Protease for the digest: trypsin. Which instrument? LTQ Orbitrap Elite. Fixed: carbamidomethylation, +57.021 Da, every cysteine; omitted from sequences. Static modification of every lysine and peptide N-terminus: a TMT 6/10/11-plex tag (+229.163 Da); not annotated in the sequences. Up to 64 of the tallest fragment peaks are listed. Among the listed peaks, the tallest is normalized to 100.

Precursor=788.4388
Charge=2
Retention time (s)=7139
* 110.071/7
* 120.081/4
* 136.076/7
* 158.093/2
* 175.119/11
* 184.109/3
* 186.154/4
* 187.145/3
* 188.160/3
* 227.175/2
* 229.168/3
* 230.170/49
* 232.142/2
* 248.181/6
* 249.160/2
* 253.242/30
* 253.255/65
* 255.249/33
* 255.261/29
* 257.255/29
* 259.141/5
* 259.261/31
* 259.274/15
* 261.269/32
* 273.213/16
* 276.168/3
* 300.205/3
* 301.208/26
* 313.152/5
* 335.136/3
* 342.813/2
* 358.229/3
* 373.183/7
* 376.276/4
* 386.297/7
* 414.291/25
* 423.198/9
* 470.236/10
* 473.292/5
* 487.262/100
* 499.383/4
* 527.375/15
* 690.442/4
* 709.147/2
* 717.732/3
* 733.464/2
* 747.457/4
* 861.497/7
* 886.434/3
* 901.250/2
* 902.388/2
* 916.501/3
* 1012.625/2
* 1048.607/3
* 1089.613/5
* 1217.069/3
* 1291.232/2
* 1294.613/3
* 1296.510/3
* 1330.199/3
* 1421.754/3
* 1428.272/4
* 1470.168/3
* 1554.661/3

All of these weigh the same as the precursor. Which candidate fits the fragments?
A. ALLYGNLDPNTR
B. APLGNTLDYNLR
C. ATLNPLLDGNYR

A
Matched b and y ion counts: 11 for A, 2 for B and 2 for C.

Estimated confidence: confident, 99%
Matched peaks:
136.076 → imm(Y)
158.093 → y1-NH3
175.119 → y1
230.170 → tag ion
259.141 → y2-NH3
273.213 → a1
276.168 → y2
301.208 → b1
313.152 → int. PNT
335.136 → int. YGN
373.183 → y3-NH3
386.297 → a2
414.291 → b2
470.236 → y4-NH3
487.262 → y4
499.383 → a3
527.375 → b3
690.442 → b4
747.457 → b5
861.497 → b6
886.434 → y8
1089.613 → b8